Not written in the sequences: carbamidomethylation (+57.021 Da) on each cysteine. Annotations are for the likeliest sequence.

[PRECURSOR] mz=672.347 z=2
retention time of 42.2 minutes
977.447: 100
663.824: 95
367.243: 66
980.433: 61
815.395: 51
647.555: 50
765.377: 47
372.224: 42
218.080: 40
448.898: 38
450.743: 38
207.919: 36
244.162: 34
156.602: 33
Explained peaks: y9 at 977.447; b3 at 367.243; precursor-NH3 2+ at 663.824
Assignment: IPRPSVSQGCSR - 0.60

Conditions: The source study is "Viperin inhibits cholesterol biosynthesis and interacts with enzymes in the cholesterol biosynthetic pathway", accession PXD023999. Sample origin: Homo sapiens. Enzymatic digestion was performed using trypsin. MS instrument: Orbitrap Fusion | fragmentation: HCD.